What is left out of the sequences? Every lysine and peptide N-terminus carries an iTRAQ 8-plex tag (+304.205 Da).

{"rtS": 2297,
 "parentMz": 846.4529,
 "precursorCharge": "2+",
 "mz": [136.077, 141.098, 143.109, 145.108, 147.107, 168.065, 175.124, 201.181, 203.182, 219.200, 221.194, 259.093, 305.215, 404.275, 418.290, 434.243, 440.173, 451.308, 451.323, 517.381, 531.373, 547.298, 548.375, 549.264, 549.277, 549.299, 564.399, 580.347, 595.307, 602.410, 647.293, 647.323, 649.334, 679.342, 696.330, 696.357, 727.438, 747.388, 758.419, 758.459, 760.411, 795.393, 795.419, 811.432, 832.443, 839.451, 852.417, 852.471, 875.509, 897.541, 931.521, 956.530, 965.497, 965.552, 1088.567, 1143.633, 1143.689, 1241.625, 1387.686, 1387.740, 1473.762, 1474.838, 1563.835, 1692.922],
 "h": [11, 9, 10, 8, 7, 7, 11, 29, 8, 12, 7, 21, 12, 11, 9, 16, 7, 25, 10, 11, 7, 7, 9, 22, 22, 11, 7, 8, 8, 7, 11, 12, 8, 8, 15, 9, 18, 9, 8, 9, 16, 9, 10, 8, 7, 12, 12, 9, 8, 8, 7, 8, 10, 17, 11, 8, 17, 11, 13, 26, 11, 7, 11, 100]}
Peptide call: EDFVGLFEK (prob. 0.90)
Mods: only the fixed ones; Molecular formula: C65[13C]14H122N16[15N]2O22; Theoretical neutral mass: 1690.9391 Da; Precursor error: -28.3 ppm; Explained intensity: 14%; Cleavages seen: 5 of 8; Residues the ladder does not order: E1-D2, G5-L6, F7-E8
Fragment annotation:
ion	m/z
tag ion	305.22
y1	451.32
b2	549.28
b3	696.36
y3	727.44
b4	795.42
y5	897.54
y7	1143.69
b8	1241.63

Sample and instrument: Sample source (organism): Arachis hypogaea. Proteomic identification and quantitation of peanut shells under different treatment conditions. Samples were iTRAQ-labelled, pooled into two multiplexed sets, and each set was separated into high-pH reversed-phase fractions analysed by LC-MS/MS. The digesting enzyme was trypsin. Instrument for these spectra: TripleTOF 5600.